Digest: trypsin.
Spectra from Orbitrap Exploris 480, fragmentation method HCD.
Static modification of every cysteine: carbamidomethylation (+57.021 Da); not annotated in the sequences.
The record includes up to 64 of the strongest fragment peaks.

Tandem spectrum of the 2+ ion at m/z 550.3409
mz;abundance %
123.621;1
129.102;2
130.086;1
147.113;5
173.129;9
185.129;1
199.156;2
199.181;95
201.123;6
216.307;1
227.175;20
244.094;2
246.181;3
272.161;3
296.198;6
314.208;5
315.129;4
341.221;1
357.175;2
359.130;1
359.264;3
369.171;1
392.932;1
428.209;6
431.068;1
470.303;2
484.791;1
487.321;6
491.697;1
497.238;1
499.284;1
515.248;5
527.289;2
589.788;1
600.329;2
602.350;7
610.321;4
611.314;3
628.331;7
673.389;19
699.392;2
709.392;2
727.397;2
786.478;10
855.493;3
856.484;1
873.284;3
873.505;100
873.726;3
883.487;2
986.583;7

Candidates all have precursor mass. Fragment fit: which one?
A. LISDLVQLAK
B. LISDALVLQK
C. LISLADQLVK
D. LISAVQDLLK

Chosen: C (LISLADQLVK). Matched fragment ions of the b and y series: 6 for A, 7 for B, 11 for C and 7 for D.

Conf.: 99%
Fragment assignments: y1-H2O (129.102), y1-NH3 (130.086), y1 (147.113), IS-CO internal (173.129), LA internal (185.129), a2 (199.181), IS internal (201.123), b2 (227.175), DQ internal (244.094), y2 (246.181), SLA internal (272.161), b3-H2O (296.198), b3 (314.208), ADQ internal (315.129), QLV internal (341.221), DQL internal (357.175), y3 (359.264), y9-H2O(2+) (484.791), y4 (487.321), y5 (602.350), y6 (673.389), y7 (786.478), y8-H2O (855.493), y8-NH3 (856.484), y8 (873.505), y9 (986.583)